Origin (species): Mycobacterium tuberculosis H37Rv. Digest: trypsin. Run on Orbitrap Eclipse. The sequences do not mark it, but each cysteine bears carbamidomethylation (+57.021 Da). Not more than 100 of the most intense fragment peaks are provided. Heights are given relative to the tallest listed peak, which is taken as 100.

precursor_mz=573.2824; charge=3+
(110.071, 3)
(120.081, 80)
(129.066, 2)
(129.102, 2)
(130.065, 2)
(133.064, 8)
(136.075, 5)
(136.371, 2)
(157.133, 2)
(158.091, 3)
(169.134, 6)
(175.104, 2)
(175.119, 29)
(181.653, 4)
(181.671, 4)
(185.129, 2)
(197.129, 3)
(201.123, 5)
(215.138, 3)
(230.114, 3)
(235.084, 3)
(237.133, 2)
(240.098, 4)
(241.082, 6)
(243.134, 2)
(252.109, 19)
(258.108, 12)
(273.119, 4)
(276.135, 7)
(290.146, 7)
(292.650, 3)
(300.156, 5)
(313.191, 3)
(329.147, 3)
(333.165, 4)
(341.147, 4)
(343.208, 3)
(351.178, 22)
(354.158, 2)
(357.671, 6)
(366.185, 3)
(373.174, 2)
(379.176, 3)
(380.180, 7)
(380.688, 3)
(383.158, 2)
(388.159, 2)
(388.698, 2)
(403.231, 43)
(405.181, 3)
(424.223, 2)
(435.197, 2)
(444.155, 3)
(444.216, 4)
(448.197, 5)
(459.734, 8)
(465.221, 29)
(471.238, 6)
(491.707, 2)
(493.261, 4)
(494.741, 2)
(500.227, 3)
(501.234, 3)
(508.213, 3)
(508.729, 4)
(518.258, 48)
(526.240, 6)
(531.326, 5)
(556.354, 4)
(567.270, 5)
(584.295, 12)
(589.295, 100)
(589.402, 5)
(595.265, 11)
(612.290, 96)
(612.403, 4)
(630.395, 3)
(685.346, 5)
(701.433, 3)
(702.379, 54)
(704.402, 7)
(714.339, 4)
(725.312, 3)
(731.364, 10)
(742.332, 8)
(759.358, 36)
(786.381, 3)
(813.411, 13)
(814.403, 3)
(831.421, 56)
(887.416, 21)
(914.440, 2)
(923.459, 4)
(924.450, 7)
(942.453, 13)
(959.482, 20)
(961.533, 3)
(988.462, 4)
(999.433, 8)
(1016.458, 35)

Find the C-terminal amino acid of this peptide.
Residue: arginine (R).

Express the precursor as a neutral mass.
1716.825 Da, the result of (m/z minus 1.00728) times 3.

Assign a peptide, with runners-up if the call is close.
NHVNFFQELADLDR, 99%

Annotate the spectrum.
589.295 → y5
612.290 → b5
120.081 → immonium F
831.421 → y7
702.379 → y6
518.258 → y4
403.231 → y3
759.358 → b6
1016.458 → b8
175.119 → y1
465.221 → b4
351.178 → b3
887.416 → b7
959.482 → y8
252.109 → b2
813.411 → y7-H2O
942.453 → y8-NH3
584.295 → a5
258.108 → internal QE
595.265 → b5-NH3
731.364 → a6
999.433 → b8-NH3
742.332 → b6-NH3
290.146 → y2
380.180 → b6^2
276.135 → internal FQ
471.238 → y8-H2O^2
300.156 → internal LAD
685.346 → y6-NH3
448.197 → b4-NH3
444.216 → b7^2
333.165 → b3-H2O
508.729 → b8^2
273.119 → y2-NH3
240.098 → internal QE-H2O
988.462 → a8
230.114 → internal QE-CO
235.084 → b2-NH3
110.071 → immonium H
501.234 → y4-NH3
215.138 → internal EL-CO
158.091 → y1-NH3
157.133 → internal LA-CO
237.133 → internal HV
185.129 → internal LA
243.134 → internal EL

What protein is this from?
ESX-1 secretion-associated protein EspA (espA, P9WJE1), residues 69 to 82.

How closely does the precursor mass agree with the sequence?
The theoretical m/z is 573.2813, which gives an error of +2.0 ppm.

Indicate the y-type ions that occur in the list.
y1, y2, y3, y4, y5, y6, y7 and y8.

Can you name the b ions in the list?
b2, b3, b4, b5, b6, b7 and b8.